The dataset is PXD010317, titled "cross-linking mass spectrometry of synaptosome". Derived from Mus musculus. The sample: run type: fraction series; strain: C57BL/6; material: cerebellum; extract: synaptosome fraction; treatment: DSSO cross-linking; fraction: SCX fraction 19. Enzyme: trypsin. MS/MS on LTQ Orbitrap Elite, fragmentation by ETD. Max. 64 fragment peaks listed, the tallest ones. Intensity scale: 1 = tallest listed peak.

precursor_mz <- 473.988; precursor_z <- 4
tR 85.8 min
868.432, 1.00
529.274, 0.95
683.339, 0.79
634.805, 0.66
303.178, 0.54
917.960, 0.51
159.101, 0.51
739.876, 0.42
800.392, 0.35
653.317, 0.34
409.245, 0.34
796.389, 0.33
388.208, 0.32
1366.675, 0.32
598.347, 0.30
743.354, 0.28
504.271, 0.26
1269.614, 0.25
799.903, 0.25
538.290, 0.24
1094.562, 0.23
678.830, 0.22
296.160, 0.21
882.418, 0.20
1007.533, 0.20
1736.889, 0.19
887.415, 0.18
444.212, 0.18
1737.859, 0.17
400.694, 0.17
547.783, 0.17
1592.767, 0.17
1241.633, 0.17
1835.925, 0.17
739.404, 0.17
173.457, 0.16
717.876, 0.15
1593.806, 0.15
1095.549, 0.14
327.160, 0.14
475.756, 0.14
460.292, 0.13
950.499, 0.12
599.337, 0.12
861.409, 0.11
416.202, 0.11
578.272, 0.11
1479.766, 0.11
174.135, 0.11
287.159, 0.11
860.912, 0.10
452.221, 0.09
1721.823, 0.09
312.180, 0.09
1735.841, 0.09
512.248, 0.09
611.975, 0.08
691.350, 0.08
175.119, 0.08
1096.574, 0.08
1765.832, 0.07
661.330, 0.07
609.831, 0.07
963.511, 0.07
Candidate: REEPLPNPGSFDELHR (prob. 0.99)
Chemical formula: C82H125N25O27
Intensity explained: 66%
Cleavages seen: 12 of 15
Organism: Mus musculus
Measured neutral mass: 1891.923 Da
Residues the ladder does not order: E3-P4, L5-P6, N7-P8
Explained peaks: 175.119 is y(1), 312.180 is y(2), 159.101 is z(1), 296.160 is z(2), 409.245 is z(3), 538.290 is z(4), 653.317 is z(5), 327.160 is z(5)(2+), 800.392 is z(6), 400.694 is z(6)(2+), 887.415 is z(7), 444.212 is z(7)(2+), 578.272 is z(10)(2+), 683.339 is z(12)(2+), 796.389 is z(14)(2+), 860.912 is z(15)(2+), 174.135 is c(1), 303.178 is c(2), 529.274 is c(4), 739.404 is c(6), 950.499 is c(8), 475.756 is c(8)(2+), 1007.533 is c(9), 504.271 is c(9)(2+), 1094.562 is c(10), 547.783 is c(10)(2+), 1241.633 is c(11), 678.830 is c(12)(2+), 743.354 is c(13)(2+), 799.903 is c(14)(2+), 1735.841 is c(15), 868.432 is c(15)(2+), 1366.675 is z(12)+H, 1592.767 is z(14)+H, 1721.823 is z(15)+H, 861.409 is z(15)(2+) iso1